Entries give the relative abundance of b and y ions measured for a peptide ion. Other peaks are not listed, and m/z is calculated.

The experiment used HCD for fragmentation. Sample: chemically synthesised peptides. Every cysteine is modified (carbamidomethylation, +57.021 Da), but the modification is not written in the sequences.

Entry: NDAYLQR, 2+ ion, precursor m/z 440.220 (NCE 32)
175.119[58] y1;
230.077[62] b2;
301.114[22] b3;
303.178[46] y2;
416.262[87] y3;
579.325[100] y4;
650.362[94] y5;
765.389[35] y6

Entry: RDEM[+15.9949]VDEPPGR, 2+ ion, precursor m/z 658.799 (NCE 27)
175.119[7] y1;
272.135[6] b2;
401.178[6] b3;
426.246[100] y4;
555.289[80] y5;
670.315[2] y6;
762.309[74] b6;
891.351[65] b7;
916.419[2] y8;
1045.462[5] y9;
1142.478[3] b10;
1160.489[4] y10

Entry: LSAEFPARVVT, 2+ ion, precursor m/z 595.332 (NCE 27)
120.066[5] y1;
201.123[17] b2;
219.134[3] y2;
272.160[4] b3;
318.202[1] y3;
321.700[5] y6++;
395.235[7] y7++;
401.203[17] b4;
436.735[7] b8++;
459.756[1] y8++;
474.303[2] y4;
486.269[14] b9++;
495.274[1] y9++;
535.803[5] b10++;
538.790[1] y10++;
545.341[3] y5;
548.271[7] b5;
642.393[100] y6;
645.324[1] b6;
716.361[1] b7;
789.462[39] y7;
872.462[3] b8;
918.504[17] y8;
971.531[10] b9;
989.541[22] y9;
1070.599[4] b10;
1076.573[13] y10

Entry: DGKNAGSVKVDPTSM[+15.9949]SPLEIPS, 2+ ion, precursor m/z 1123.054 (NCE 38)
203.103[100] y2;
301.151[10] b3;
316.187[11] y3;
415.194[19] b4;
486.231[25] b5;
536.275[5] b11++;
543.252[7] b6;
630.284[12] b7;
678.841[4] b14++;
729.353[20] b8;
795.875[13] b16++;
844.401[9] b17++;
857.448[9] b9;
956.516[23] b10;
965.465[4] b19++;
1071.543[43] b11

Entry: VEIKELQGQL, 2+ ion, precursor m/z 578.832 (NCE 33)
132.102[22] y1;
229.118[100] b2;
260.160[7] y2;
317.182[7] y3;
342.202[12] b3;
420.745[6] b7++;
445.241[8] y4;
449.256[5] b8++;
470.297[5] b4;
558.325[3] y5;
599.340[19] b5;
712.424[20] b6;
815.462[29] y7;
840.483[18] b7;
897.504[13] b8;
928.546[30] y8;
1025.563[7] b9;
1057.589[7] y9

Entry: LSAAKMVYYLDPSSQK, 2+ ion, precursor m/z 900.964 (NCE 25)
147.113[6] y1;
343.198[8] b4;
471.293[6] b5;
546.288[100] y5;
602.333[23] b6;
661.315[9] y6;
701.401[29] b7;
774.399[6] y7;
864.465[15] b8;
937.463[13] y8;
1027.528[6] b9;
1100.526[35] y9;
1140.612[7] b10;
1199.594[17] y10;
1255.639[50] b11;
1330.635[27] y11

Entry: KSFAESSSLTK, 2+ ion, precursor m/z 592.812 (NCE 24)
147.113[13] y1;
216.134[12] b2;
248.160[15] y2;
361.245[1] y3;
363.203[4] b3;
434.240[4] b4;
448.277[3] y4;
519.759[3] b10++;
535.309[4] y5;
563.282[8] b5;
622.341[15] y6;
650.314[2] b6;
737.346[2] b7;
751.383[16] y7;
822.420[22] y8;
824.378[3] b8;
937.463[17] b9;
969.489[45] y9;
1038.510[25] b10;
1056.521[100] y10